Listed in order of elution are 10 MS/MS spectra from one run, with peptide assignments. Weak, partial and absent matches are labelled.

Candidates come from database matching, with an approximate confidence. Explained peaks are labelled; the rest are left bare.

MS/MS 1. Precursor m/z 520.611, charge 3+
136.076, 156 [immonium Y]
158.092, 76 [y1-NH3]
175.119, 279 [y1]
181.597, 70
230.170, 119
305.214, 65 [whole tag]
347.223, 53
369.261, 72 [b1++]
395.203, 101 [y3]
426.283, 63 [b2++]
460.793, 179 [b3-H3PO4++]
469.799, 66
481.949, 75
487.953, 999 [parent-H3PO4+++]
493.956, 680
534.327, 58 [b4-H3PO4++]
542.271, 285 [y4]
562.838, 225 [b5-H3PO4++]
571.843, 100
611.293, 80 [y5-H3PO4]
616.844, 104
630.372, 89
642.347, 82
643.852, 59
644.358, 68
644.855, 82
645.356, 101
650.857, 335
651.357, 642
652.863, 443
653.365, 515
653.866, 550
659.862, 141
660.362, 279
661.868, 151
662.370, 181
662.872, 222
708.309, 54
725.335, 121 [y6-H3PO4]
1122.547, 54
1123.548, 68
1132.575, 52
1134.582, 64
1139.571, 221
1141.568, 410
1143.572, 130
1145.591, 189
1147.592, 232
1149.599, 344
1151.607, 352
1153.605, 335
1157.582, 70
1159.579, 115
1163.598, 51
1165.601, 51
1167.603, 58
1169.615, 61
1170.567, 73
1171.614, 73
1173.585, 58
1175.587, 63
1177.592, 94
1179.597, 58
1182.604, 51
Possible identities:
1. (tmtpro)-K(tmtpro)NS(ph)FGYR (98%)
Bonds covered: 5 of 6 | Order taken from the database: G5-Y6

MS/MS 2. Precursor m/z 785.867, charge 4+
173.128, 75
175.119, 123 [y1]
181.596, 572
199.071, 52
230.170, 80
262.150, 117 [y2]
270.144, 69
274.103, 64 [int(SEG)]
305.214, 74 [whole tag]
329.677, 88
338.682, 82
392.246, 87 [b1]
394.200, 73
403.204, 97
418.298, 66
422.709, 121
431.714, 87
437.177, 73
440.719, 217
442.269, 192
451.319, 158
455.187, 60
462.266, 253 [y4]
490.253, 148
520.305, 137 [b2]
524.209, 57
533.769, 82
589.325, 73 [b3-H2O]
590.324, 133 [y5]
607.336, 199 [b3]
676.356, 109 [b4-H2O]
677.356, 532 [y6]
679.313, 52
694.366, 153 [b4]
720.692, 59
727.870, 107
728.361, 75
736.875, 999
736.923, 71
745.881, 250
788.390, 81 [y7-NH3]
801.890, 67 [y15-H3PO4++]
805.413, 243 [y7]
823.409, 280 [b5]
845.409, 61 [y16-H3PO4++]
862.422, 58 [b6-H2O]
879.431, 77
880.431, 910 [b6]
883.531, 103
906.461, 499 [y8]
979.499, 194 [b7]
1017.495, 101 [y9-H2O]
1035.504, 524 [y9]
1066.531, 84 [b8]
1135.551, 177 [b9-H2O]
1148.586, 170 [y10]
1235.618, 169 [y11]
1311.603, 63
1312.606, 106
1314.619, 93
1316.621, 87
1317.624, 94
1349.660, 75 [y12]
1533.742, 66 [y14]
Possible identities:
1. (tmtpro)-SQSSEGVSSLSSS(ph)PSNSLETQSQSLSR (80%)

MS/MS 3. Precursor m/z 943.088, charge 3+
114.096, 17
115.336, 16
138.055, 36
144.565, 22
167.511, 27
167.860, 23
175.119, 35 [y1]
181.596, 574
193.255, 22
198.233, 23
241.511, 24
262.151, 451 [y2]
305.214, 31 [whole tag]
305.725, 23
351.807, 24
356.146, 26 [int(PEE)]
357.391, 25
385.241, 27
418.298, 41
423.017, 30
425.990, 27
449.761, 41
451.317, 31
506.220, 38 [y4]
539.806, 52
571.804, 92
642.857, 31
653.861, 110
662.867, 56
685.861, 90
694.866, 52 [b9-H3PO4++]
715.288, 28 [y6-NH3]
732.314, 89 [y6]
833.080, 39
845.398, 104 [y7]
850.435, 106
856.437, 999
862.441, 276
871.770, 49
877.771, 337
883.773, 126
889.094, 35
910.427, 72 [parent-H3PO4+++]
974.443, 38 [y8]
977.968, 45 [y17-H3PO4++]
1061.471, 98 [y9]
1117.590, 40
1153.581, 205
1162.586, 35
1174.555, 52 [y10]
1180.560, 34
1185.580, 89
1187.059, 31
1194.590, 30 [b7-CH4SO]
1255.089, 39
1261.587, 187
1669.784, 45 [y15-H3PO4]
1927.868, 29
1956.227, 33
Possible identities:
1. (tmtpro)-RM(ox)S(ph)REPTLDS(ph)ISELPEEDSR (60%)
2. (tmtpro)-RM(ox)S(ph)REPT(ph)LDSISELPEEDSR (35%)
The site of the modification is ambiguous.

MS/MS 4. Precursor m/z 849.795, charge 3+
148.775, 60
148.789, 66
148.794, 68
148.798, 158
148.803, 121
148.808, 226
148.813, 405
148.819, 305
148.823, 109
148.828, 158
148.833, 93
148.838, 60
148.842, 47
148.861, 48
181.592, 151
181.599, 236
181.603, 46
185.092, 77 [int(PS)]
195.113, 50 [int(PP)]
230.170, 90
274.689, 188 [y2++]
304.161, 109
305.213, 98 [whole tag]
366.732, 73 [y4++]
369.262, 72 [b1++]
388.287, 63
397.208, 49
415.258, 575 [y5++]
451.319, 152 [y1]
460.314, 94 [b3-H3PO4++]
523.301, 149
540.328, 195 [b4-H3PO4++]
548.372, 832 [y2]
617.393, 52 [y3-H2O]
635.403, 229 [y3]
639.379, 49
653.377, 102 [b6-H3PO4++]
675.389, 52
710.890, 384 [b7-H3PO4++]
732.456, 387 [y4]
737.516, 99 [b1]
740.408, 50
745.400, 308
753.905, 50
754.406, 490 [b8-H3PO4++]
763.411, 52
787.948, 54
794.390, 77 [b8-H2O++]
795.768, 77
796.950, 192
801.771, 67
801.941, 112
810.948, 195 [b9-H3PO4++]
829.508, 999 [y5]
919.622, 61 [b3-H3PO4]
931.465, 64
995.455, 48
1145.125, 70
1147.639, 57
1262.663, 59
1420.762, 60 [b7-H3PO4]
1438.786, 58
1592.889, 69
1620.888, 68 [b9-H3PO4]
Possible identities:
1. (tmtpro)-K(tmtpro)LS(ph)C(cam)PEDSLPPSPK(tmtpro) (99%)
Bonds covered: 6 of 13 | Order taken from the database: L2-L9

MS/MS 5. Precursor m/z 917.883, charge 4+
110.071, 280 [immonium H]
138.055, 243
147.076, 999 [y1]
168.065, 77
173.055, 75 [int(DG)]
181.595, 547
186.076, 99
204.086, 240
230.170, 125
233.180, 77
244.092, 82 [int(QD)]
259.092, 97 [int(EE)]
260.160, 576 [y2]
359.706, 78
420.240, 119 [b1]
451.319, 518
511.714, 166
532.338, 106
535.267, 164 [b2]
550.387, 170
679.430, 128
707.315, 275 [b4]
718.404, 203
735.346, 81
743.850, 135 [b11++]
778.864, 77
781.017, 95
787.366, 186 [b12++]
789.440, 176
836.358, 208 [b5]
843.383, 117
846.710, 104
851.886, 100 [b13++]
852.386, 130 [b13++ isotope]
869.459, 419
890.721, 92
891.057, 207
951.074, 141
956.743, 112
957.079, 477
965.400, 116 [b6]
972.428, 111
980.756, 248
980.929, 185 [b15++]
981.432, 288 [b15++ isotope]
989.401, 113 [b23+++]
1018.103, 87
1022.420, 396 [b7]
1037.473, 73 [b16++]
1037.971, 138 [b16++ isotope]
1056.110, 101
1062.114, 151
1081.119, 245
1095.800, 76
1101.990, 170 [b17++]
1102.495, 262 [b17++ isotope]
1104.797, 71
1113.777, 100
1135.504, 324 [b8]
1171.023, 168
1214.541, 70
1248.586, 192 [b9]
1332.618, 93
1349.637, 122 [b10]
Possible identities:
1. (tmtpro)-DDGDEEGLLTHSEEELEHS(ph)QDTDAEDGALQ (60%)
2. (tmtpro)-DDGDEEGLLTHSEEELEHSQDT(ph)DAEDGALQ (40%)
The site of the modification is ambiguous.

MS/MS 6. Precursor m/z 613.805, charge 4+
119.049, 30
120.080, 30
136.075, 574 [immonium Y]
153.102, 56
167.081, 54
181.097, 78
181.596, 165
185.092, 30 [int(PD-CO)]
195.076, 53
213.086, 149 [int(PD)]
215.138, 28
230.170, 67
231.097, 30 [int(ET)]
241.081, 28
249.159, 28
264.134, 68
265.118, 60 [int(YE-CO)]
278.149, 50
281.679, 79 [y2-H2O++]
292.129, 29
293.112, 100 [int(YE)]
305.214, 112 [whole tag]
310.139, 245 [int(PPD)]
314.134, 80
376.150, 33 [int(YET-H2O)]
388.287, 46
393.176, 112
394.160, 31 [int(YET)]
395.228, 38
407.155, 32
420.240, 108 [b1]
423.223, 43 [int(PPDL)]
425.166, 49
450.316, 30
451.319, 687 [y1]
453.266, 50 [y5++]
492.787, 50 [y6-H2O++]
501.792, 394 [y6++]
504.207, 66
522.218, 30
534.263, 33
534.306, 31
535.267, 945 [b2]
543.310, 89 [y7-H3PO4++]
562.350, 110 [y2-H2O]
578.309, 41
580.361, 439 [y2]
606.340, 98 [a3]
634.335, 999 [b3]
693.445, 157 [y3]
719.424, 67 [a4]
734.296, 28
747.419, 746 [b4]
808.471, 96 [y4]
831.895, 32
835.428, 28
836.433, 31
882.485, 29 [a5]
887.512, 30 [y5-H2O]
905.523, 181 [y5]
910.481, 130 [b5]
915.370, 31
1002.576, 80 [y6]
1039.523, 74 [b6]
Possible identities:
1. (tmtpro)-DDVLYETET(ph)PPDLEK(tmtpro) (90%)
2. (tmtpro)-DDVLYET(ph)ETPPDLEK(tmtpro) (5%)
The site of the modification is ambiguous.
Bonds covered: 12 of 14 | Order taken from the database: T7-T9

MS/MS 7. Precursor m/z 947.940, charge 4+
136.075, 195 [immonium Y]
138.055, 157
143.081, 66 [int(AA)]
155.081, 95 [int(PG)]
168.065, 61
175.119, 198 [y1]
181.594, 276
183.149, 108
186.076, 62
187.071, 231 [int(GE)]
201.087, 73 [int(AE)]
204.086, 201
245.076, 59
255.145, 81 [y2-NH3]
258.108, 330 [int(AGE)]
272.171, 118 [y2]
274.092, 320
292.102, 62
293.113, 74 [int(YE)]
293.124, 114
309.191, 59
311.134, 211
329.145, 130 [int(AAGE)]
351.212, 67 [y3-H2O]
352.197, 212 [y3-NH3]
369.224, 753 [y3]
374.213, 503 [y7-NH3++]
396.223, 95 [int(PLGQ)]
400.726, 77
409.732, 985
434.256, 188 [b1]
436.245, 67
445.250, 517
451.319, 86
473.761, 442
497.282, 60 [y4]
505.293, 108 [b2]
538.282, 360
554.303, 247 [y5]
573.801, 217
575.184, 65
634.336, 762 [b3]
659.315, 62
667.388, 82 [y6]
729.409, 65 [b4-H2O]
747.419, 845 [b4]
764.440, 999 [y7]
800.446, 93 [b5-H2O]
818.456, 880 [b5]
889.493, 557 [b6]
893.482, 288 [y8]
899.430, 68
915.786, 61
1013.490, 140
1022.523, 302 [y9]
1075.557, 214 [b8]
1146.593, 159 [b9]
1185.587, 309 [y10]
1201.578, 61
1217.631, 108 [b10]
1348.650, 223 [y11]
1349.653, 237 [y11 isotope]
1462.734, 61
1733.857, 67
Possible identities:
1. (tmtpro)-EAELAAGEAAAGDSTPGSS(ph)PSSLYYEEPLGQPPR (35%)
2. (tmtpro)-EAELAAGEAAAGDST(ph)PGSSPSSLYYEEPLGQPPR (25%)
3. (tmtpro)-EAELAAGEAAAGDS(ph)TPGSSPSSLYYEEPLGQPPR (10%)
4. (tmtpro)-EAELAAGEAAAGDSTPGS(ph)SPSSLYYEEPLGQPPR (10%)
The site of the modification is ambiguous.

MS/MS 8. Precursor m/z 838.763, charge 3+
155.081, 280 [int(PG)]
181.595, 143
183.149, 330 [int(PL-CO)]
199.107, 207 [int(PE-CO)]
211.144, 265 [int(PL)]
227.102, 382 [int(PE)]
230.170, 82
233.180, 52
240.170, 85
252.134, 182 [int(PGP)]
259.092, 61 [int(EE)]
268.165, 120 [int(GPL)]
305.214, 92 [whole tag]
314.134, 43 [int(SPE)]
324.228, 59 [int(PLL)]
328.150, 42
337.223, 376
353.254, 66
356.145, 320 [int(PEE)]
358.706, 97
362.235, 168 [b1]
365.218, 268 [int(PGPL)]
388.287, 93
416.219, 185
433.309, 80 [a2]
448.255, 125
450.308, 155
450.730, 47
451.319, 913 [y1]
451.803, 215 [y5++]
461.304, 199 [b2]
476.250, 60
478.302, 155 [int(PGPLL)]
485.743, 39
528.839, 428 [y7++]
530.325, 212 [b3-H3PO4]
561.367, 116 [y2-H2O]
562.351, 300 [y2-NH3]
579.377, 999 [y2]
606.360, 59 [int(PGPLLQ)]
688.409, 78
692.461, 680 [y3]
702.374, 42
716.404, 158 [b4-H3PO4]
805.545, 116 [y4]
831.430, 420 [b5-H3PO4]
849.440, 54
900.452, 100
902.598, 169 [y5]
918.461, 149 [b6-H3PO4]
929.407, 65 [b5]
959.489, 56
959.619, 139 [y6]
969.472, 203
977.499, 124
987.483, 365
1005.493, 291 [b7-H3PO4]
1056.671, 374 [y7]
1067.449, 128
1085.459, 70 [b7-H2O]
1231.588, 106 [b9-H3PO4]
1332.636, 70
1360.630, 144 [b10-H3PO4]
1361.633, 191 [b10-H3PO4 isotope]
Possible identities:
1. (tmtpro)-GVS(ph)WDSSPEEPGPLLQK(tmtpro) (99%)
Bonds covered: 10 of 16 | Order taken from the database: S3-D5, S6-E10

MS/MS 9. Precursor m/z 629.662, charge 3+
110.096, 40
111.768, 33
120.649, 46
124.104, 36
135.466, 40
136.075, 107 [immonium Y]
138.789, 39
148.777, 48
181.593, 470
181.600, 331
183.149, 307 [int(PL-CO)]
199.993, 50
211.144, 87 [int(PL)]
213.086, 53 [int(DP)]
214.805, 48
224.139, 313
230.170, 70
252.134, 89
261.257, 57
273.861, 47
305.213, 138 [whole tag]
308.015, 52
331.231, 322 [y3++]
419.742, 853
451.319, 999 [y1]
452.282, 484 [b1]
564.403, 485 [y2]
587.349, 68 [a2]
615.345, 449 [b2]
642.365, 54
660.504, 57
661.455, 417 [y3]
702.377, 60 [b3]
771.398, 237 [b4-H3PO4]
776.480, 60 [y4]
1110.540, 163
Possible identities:
1. (tmtpro)-FYSS(ph)LEDPLK(tmtpro) (95%)
Bonds covered: 7 of 9 | Order taken from the database: S4-E6

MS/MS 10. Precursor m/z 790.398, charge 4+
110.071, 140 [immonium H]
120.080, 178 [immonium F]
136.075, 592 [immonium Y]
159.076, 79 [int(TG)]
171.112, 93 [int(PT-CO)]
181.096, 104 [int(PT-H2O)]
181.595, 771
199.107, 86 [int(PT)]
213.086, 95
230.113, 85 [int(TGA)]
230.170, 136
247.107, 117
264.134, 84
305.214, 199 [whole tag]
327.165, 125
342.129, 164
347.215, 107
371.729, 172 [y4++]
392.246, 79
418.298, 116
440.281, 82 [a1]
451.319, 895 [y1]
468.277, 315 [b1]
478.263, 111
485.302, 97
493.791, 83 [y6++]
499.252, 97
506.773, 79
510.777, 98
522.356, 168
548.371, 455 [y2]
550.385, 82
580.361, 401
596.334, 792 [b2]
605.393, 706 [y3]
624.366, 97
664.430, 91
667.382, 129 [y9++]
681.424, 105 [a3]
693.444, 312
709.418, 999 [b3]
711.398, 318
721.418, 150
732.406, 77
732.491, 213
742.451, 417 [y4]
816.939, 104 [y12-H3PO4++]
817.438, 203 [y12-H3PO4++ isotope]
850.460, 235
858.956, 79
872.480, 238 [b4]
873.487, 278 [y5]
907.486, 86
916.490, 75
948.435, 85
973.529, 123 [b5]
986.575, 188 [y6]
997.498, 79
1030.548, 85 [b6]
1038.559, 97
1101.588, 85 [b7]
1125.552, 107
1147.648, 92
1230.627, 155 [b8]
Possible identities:
1. (tmtpro)-YQLYTGAEPTTS(ph)EFTVLMHGPK(tmtpro) (60%)
2. (tmtpro)-YQLYTGAEPTT(ph)SEFTVLMHGPK(tmtpro) (35%)
The site of the modification is ambiguous.

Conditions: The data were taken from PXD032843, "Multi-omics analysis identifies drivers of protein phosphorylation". The sample originates from Mus musculus. For digestion, trypsin was used. The spectra were recorded with HCD fragmentation.